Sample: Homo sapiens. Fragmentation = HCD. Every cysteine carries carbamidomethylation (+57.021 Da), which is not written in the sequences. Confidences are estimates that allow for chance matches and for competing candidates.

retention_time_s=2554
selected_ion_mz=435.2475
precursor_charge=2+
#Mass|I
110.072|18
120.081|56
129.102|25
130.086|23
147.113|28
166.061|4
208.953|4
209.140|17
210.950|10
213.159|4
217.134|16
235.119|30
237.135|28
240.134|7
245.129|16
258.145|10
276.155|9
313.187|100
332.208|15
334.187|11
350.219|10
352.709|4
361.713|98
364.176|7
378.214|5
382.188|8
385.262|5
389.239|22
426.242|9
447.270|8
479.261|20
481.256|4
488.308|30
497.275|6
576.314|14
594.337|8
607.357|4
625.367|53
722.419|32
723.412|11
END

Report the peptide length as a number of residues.
7 residues.

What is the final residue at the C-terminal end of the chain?
Lysine, K.

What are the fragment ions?
- y1, 147.113
- y2, 276.155
- y3, 389.239
- y4, 488.308
- y5, 625.367
- y5^2+, 313.187
- y6, 722.419
- y6^2+, 361.713
- b2, 245.129
- b3, 382.188
- b4, 481.256
- b5, 594.337
- y1-H2O, 129.102
- y1-NH3, 130.086
- y2-H2O, 258.145
- y5-H2O, 607.357
- y6-H2O^2+, 352.709
- b3-H2O, 364.176
- a2, 217.134
- p-H2O^2+, 426.242
- internal HV-CO, 209.140
- internal VL, 213.159
- internal PH, 235.119
- internal HV, 237.135
- internal PHV, 334.187
- internal HVL, 350.219
- internal PHVL, 447.270
- internal HVLE, 479.261
- internal PHVLE, 576.314
- imm. H, 110.072
- imm. F, 120.081

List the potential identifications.
FPHVLEK
P(correct): 0.99

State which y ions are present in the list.
y1, y2, y3, y4, y5 and y6.

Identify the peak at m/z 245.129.
Ion: b2. m/z: 245.129. Corresponds to the first 2 residues (FP), charge 1+.